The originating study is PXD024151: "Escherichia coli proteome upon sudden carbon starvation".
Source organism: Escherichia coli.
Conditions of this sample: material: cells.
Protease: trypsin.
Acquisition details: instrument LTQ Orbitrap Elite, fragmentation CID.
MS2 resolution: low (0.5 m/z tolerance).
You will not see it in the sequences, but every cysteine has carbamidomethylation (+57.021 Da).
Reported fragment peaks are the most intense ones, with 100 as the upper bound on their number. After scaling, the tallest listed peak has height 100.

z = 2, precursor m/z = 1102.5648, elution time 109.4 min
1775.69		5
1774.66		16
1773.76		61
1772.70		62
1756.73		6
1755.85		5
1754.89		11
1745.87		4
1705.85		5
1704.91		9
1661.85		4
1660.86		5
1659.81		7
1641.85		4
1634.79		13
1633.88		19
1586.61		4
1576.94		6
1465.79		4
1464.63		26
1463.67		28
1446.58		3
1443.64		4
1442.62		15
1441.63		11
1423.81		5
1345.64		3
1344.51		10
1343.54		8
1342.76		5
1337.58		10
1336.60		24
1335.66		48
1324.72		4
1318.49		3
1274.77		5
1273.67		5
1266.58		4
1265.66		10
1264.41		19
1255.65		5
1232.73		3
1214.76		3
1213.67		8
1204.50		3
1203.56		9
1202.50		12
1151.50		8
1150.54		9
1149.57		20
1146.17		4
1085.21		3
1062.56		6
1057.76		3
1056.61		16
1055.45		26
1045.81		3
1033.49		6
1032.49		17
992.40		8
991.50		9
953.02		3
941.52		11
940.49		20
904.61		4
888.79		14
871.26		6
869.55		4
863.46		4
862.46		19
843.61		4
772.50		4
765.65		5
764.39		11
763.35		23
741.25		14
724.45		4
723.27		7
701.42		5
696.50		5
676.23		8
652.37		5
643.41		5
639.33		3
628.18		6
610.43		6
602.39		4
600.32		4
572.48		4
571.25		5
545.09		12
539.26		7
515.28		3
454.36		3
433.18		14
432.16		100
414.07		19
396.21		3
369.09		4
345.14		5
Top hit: DALEAAGLKADSAEVSMIPSTK [secure]
Share of listed intensity explained: 72%
Cleavages seen: 16 of 21
Protein: Probable transcriptional regulatory protein YebC (yebC, P67176)
Observed mass: 2203.115 Da
Order not fixed by the main ion series: D1-L3, P19-K22
Ion assignments:
| m/z | ion |
|---|---|
| 432.16 | y4 |
| 1772.70 | b18 |
| 1773.76 | b18+i |
| 1335.66 | y13 |
| 1463.67 | y14 |
| 1464.63 | y14+i |
| 1055.45 | b11 |
| 1336.60 | y13+i |
| 763.35 | y7 |
| 940.49 | b10 |
| 1149.57 | y11 |
| 414.07 | y4-H2O |
| 862.46 | y8 |
| 1264.41 | y12 |
| 1633.88 | y16 |
| 1056.61 | b11+i |
| 888.79 | y18^2 |
| 433.18 | y4+i |
| 741.25 | b8 |
| 1634.79 | y16+i |
| 545.09 | y5 |
| 1441.63 | b15 |
| 1754.89 | b18-H2O |
| 764.39 | y7+i |
| 941.52 | b10+i |
| 1150.54 | y11+i |
| 1704.91 | y17 |
| 991.50 | y9 |
| 1213.67 | b13 |
| 676.23 | y6 |
| 1659.81 | b17 |
| 723.27 | b8-H2O |
| 1576.94 | y15 |
| 628.18 | b7 |
| 1062.56 | y10 |
| 1342.76 | b14 |
| 1660.86 | b17+i |
| 1705.85 | y17+i |
| 571.25 | b6 |
| 863.46 | y8+i |
| 1641.85 | b17-H2O |
| 600.32 | a7 |
| 724.45 | b8-H2O+i |
| 869.55 | b9 |
| 953.02 | y19^2 |
| 1214.76 | b13+i |
| 1446.58 | y14-NH3 |
| 1318.49 | y13-NH3 |